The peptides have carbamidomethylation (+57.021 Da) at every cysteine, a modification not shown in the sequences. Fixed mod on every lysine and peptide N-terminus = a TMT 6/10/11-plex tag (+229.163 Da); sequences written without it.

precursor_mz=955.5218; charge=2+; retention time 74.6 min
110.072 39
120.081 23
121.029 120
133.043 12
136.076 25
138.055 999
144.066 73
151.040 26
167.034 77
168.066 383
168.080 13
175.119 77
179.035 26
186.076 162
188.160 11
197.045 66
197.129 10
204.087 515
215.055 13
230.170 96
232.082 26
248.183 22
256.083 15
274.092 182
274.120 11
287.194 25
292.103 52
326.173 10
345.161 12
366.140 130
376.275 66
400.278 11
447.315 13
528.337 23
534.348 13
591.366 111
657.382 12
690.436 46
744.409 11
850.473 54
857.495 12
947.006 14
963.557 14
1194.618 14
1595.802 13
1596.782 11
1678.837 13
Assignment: GLQESLAQLNSHLDR - 0.90
Monoisotopic mass: 1909.0220 Da | Precursor mass error: +3.7 ppm | Intensity explained: 9% | Bonds covered: 7 of 14 | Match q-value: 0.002 | Protein match: Apolipoprotein A-IV (APOA4, M3W955) | Position in protein: 284-298 | Measured neutral mass: 1909.029 Da | Residues the ladder does not order: A7-D14
Peak annotations:
110.072 39 imm H
120.081 23 unassigned
121.029 120 unassigned
133.043 12 unassigned
136.076 25 unassigned
138.055 999 unassigned
144.066 73 unassigned
151.040 26 unassigned
167.034 77 unassigned
168.066 383 unassigned
168.080 13 unassigned
175.119 77 y1
179.035 26 unassigned
186.076 162 unassigned
188.160 11 unassigned
197.045 66 unassigned
197.129 10 unassigned
204.087 515 unassigned
215.055 13 unassigned
230.170 96 whole tag
232.082 26 unassigned
248.183 22 unassigned
256.083 15 unassigned
274.092 182 unassigned
274.120 11 unassigned
287.194 25 b1
292.103 52 unassigned
326.173 10 unassigned
345.161 12 unassigned
366.140 130 unassigned
376.275 66 unassigned
400.278 11 b2
447.315 13 unassigned
528.337 23 b3
534.348 13 unassigned
591.366 111 unassigned
657.382 12 b4
690.436 46 unassigned
744.409 11 b5
850.473 54 unassigned
857.495 12 b6
947.006 14 precursor-17(2+)
963.557 14 unassigned
1194.618 14 unassigned
1595.802 13 unassigned
1596.782 11 unassigned
1678.837 13 unassigned

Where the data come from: Sample species: Felis catus. Recorded for this sample: material: serum. Proteolysis: trypsin. Mass spectrometer used: Q Exactive.